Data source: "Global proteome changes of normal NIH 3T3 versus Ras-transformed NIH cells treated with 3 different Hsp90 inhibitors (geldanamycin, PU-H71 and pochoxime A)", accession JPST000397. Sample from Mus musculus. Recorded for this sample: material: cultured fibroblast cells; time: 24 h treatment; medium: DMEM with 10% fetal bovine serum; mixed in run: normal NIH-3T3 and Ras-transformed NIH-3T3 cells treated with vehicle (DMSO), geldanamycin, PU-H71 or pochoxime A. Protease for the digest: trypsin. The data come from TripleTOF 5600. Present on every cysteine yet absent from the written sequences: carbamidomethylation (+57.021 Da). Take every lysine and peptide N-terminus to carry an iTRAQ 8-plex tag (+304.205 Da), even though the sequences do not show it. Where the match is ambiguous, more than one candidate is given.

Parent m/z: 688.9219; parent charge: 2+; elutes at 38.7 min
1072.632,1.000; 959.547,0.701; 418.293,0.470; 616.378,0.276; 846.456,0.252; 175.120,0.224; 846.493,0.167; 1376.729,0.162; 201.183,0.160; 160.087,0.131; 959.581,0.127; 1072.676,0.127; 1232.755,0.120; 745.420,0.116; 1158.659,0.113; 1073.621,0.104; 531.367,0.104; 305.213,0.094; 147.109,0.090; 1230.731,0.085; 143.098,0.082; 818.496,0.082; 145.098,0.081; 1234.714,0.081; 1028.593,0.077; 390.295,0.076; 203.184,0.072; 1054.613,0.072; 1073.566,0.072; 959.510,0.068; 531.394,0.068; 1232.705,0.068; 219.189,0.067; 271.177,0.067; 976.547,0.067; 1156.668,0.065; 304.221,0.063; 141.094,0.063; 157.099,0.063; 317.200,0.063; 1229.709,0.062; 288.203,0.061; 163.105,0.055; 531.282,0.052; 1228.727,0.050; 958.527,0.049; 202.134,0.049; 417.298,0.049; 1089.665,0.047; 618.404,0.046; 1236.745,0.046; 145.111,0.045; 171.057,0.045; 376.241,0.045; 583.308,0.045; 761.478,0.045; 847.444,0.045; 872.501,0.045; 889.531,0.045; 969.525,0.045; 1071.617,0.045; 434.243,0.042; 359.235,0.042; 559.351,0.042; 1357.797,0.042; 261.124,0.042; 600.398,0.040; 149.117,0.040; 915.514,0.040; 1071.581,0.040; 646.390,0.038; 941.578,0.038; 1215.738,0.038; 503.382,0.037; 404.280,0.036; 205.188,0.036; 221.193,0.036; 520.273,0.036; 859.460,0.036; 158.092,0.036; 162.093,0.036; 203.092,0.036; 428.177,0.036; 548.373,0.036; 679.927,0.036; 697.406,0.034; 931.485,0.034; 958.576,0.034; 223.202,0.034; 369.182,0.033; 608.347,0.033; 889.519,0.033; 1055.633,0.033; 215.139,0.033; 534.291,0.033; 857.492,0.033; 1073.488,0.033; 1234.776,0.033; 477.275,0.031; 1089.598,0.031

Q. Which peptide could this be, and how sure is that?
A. IITEGASILR - very strong

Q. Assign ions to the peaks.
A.
mz,ion
158.092,y1-NH3
175.120,y1
271.177,y2-NH3
288.203,y2
305.213,whole tag
390.295,a1
418.293,b1
503.382,a2
559.351,y5
616.378,y6
679.927,prec-H2O++
745.420,y7
761.478,b4
818.496,b5
846.456,y8
889.531,b6
959.547,y9
976.547,b7
1071.617,b8-H2O
1089.665,b8